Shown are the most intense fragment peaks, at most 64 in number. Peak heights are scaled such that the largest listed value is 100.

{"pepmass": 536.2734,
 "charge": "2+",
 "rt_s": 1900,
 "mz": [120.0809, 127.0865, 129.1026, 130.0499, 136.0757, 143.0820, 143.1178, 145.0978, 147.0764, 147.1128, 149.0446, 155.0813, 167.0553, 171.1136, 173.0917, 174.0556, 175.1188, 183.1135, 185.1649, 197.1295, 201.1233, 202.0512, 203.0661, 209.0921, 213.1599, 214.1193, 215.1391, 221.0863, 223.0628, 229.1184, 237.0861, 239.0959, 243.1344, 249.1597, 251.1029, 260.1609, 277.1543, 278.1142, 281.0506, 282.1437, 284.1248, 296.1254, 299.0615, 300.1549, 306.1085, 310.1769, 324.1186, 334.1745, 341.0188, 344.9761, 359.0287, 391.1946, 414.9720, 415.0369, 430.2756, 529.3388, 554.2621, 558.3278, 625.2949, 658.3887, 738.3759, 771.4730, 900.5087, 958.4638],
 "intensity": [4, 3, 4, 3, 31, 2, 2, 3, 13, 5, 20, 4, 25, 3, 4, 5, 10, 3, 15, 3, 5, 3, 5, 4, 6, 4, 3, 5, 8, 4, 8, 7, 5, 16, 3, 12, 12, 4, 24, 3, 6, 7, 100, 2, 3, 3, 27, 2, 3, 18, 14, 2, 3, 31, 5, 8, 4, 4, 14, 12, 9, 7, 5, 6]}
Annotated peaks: 175.1188 -> y1, 391.1946 -> y3, 554.2621 -> y4, 625.2949 -> y5, 738.3759 -> y6, 958.4638 -> y8, 171.1136 -> b2, 334.1745 -> b3, 143.1178 -> a2, 136.0757 -> imm. Y
Candidate sequences:
1. LGYIAYSER, probability 90%
Mods: none
Chemical formula: C49H74N12O15
Calculated monoisotopic mass: 1070.5397 Da
Precursor error: -6.9 ppm
Matched intensity: 14%
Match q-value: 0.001
Stretches of unproven order: S7-E8

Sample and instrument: The biological source of the sample is Arabidopsis thaliana. Recorded for this sample: material: cell suspension culture; treatment: bait: GSRhino-TAP-tagged ABCE2; extract: tandem affinity purification. Enzymatic digestion was performed using trypsin. MS/MS acquired on Orbitrap Exploris 240.